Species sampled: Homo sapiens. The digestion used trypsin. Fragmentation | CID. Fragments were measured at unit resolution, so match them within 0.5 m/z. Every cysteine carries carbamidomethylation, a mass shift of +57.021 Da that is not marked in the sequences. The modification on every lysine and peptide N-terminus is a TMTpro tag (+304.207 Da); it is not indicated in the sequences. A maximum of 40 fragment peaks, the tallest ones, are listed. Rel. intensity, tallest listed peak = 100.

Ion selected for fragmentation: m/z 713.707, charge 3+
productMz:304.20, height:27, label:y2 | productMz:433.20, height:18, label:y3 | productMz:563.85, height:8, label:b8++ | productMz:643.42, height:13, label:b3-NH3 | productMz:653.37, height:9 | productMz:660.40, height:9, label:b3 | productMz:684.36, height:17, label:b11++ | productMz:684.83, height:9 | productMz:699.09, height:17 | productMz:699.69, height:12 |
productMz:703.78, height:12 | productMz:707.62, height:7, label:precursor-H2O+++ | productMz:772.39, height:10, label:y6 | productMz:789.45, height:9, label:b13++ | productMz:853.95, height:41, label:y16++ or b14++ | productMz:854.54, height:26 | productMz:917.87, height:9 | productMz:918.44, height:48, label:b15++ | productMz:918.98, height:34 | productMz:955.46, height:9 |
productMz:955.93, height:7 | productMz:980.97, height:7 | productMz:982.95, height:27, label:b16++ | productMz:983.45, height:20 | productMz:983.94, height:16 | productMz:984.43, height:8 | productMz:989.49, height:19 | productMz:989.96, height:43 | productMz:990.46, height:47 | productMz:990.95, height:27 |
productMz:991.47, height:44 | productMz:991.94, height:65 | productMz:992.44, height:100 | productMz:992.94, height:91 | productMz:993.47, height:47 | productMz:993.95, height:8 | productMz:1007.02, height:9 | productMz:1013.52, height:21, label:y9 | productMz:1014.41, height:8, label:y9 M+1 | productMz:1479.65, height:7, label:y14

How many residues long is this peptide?
The peptide is 17 residues long.

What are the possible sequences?
QARPGPQSPGSPLEEER
Assignment confidence: 0.99